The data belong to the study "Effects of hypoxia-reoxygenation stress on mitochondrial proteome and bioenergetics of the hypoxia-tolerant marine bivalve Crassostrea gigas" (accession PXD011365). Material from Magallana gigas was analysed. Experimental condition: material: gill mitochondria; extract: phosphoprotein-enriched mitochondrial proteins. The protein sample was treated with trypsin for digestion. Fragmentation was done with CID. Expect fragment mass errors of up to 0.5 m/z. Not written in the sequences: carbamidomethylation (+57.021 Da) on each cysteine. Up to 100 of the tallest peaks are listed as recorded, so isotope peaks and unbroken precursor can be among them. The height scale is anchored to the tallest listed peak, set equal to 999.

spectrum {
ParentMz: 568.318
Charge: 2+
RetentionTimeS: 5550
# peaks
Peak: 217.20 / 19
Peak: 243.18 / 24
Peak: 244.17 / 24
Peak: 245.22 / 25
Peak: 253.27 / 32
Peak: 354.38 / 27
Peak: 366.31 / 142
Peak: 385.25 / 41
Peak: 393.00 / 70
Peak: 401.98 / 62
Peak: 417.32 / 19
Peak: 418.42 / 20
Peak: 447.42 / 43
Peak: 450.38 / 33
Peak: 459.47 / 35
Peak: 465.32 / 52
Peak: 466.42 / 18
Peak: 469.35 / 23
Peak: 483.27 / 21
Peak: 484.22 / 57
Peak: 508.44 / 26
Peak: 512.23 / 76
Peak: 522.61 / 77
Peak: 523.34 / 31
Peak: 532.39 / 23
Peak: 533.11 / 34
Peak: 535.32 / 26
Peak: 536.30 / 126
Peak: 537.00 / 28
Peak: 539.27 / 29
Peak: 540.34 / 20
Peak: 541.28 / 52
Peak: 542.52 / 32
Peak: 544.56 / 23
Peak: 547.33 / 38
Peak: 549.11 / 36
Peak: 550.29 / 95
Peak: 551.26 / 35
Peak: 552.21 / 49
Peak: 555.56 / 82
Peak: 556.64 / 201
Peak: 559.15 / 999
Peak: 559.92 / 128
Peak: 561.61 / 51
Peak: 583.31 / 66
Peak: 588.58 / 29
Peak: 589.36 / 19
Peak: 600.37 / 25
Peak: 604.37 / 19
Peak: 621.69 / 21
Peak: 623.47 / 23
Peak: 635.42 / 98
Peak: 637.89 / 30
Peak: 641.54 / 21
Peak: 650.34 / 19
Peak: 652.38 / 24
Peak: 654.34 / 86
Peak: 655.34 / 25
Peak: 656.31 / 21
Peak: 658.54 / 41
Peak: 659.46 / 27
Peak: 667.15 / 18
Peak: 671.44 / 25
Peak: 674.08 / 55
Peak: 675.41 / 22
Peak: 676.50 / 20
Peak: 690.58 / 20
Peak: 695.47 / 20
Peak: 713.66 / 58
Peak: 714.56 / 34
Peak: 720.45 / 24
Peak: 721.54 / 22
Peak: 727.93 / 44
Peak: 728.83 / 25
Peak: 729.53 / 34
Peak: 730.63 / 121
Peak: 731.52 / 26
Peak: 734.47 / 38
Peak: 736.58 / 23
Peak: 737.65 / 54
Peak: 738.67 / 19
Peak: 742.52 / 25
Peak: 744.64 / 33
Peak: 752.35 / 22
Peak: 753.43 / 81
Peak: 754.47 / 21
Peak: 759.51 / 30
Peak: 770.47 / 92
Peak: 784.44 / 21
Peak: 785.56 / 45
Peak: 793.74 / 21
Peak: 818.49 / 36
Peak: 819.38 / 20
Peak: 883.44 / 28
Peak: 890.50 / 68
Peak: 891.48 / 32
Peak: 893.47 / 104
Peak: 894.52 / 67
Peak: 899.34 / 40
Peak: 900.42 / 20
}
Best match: QLCVVAVLPH
ID confidence: very strong
Modifications: only the fixed ones
Molecular formula: C51H86N14O13S
Calculated mass: 1134.6220 Da
Intensity explained: 39%
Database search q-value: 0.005
Peak assignments: 559.15 (precursor-18^2), 366.31 (y3), 536.30 (y5), 635.42 (y6), 770.47 (b7), 654.34 (b6-17), 753.43 (b7-17), 583.31 (b5-17), 484.22 (b4-17), 465.32 (y4), 385.25 (b3-17), 734.47 (y7), 883.44 (b8), 655.34 (b6-17 iso1), 600.37 (b5), 671.44 (b6), 754.47 (b7-17 iso1), 483.27 (b4-18), 466.42 (y4 iso1)